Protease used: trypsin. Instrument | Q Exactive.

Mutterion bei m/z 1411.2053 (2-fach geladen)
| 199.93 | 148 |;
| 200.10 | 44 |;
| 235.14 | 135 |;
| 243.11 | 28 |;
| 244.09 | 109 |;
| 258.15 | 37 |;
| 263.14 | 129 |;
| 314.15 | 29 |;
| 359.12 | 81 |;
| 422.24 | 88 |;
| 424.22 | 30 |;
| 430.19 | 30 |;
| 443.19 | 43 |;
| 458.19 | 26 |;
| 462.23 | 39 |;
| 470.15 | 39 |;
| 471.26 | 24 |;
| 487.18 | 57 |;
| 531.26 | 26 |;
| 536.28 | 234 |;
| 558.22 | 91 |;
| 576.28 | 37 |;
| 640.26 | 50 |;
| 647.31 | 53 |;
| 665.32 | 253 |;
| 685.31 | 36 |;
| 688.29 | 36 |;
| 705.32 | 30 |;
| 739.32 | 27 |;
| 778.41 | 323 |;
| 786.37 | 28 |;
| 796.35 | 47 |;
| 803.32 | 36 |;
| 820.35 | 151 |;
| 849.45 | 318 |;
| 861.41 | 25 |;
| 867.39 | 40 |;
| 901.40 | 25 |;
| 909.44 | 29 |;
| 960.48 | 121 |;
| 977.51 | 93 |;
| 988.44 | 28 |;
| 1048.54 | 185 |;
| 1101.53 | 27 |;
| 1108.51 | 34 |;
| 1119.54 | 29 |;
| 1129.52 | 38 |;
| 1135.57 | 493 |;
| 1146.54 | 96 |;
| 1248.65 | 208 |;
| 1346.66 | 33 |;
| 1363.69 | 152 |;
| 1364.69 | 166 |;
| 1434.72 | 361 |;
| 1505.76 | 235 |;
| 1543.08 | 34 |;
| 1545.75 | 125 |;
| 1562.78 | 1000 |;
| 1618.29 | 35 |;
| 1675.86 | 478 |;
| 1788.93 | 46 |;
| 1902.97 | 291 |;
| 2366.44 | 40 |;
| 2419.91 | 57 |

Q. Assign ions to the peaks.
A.
ion	m/z
y3	422.24
y4	536.28
y5	665.32
y6	778.41
y7	849.45
y8	977.51
y9	1048.54
y10	1135.57
y11	1248.65
y12	1363.69
y13	1434.72
y14	1505.76
y15	1562.78
y16	1675.86
y17	1788.93
y18	1902.97
b2	263.14
b4	462.23
b5	576.28
b6	705.32
b7	820.35
b10	1146.54
y2-NH3	258.15
y5-H2O	647.31
y8-NH3	960.48
y12-NH3	1346.66
y15-NH3	1545.75
b6-NH3	688.29
b7-NH3	803.32
b8-H2O	901.40
b10-NH3	1129.52
a2	235.14
internal AQ	200.10
internal QN	243.11
internal NE	244.09
internal AQN	314.15
internal NED	359.12
internal AQNE	443.19
internal NEDV	458.19
internal QNED	487.18
y12 M+1	1364.69

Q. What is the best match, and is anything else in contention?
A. YVAQNEDVNLLGAADISAQALENFQK
Assignment confidence: 0.99

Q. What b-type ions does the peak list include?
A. b2, b4, b5, b6, b7 and b10.

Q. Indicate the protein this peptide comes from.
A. Gfo/Idh/MocA family oxidoreductase (FUT82_16475, A0AAE6IW30, Treponema phagedenis), residues 22 to 47 (shared; other genes: 1).